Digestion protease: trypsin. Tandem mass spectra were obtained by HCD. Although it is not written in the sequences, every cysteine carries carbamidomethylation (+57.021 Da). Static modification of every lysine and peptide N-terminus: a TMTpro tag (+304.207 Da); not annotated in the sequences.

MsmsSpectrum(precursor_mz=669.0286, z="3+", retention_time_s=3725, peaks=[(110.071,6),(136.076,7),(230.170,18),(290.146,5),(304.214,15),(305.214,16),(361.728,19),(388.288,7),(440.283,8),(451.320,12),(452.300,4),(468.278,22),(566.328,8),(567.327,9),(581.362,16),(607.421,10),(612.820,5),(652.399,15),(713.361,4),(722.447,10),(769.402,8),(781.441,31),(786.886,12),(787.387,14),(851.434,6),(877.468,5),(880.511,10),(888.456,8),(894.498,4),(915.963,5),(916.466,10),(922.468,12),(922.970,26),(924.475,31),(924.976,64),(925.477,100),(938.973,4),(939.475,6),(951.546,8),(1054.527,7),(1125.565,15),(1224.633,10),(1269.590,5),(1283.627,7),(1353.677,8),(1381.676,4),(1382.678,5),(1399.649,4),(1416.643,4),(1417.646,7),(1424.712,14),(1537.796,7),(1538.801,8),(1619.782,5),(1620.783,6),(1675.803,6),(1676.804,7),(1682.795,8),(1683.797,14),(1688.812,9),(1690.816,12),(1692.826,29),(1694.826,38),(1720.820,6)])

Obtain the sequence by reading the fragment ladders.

The precursor appears at m/z 669.0286 with charge 3+; its neutral mass is 2004.064 Da.

Start at 19.018 (water plus a proton) and follow the y series from the C-terminus:
y1 451.320: +432.302 = K(+304.21)
y2 607.421: +156.101 = R
y3 722.447: +115.026 = D
y5 894.498: +172.051 = possibly D + G
y6 1054.527: +160.029 = C(+57.02)
y7 1125.565: +71.038 = A
y8 1224.633: +99.068 = V
y9 1353.677: +129.044 = E
y10 1424.712: +71.035 = A
y11 1537.796: +113.084 = L/I
The last y ion falls 467.28 short of MH+, which corresponds to Y with the terminal +304.21

Reading the b ions from the N-terminus, with a proton (1.007) as the start:
b1 468.278: +467.271 = Y with the terminal +304.21
b2 581.362: +113.084 = L/I
b3 652.399: +71.037 = A
b4 781.441: +129.042 = E
b5 880.511: +99.070 = V
b6 951.546: +71.035 = A
b ion 1283.627: +332.081 = a gap that this step does not resolve
From the last b ion to the whole peptide (MH+, less water): 703.43 = a gap that this step does not resolve

Together the steps give YLAEVAC[172.051]DRK, with each open stretch written as its mass. L stands for leucine or isoleucine, which have the same mass.

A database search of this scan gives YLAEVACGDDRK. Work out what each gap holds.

172.051 = GD (calculated 172.048)
Total: 2004.060 Da calculated, 2004.064 Da from the precursor.

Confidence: high
Interpreted peaks: imm. Y = 136.076, y2^2 = 304.214, whole tag = 305.214, y3^2 = 361.728, a1 = 440.283, y1 = 451.320, b1 = 468.278, b2 = 581.362, y2 = 607.421, y8^2 = 612.820, b3 = 652.399, y3 = 722.447, y11^2 = 769.402, b4 = 781.441, y5-NH3 = 877.468, b5 = 880.511, y5 = 894.498, b6 = 951.546, y6 = 1054.527, y7 = 1125.565, y8 = 1224.633, b9 = 1283.627, y9 = 1353.677, y10 = 1424.712, y11 = 1537.796, y11 isotope = 1538.801